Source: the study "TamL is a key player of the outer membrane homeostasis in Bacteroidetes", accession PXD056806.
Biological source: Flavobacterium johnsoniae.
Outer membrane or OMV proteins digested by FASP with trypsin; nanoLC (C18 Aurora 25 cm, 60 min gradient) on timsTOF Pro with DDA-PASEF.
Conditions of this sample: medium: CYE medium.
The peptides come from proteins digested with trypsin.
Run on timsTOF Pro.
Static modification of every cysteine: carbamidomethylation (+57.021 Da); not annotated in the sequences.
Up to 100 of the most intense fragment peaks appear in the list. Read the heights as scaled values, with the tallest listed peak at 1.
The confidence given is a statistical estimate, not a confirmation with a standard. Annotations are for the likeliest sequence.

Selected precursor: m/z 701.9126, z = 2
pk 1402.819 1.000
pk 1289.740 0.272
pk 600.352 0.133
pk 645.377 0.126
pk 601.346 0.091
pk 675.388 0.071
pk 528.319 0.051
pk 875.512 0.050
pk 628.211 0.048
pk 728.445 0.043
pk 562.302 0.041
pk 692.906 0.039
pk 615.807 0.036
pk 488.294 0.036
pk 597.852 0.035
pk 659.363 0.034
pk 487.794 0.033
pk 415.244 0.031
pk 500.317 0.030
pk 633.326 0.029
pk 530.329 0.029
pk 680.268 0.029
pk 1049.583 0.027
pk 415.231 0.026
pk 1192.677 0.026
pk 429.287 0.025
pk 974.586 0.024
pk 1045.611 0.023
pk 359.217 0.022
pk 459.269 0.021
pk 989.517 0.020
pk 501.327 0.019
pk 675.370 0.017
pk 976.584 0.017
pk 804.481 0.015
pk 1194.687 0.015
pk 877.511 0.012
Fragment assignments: y6 at 600.35 | y7 +K at 728.45 | y8 +F at 875.51 | y9 +V at 974.59 | y9 2+ at 487.79 | y10 +A at 1045.61 | y11 +F at 1192.68 | y12 +P at 1289.74 | y12 2+ at 645.38 | b5 at 528.32 | b6 +F at 675.39 | precursor-H2O 2+ at 692.91 | precursor at 1402.82 | internal-PFAVF at 562.30 | y9 2+ isotope at 488.29
Assignment: IPFAVFKPTGLGR [0.99]
Modified residues: none; Error: -1.9 ppm; Matched intensity: 76%; Bonds covered: 7 of 12; Observed mass: 1401.811 Da; Cleavage: one end was not made by the enzyme; Order not shown by the fragments: P8-R13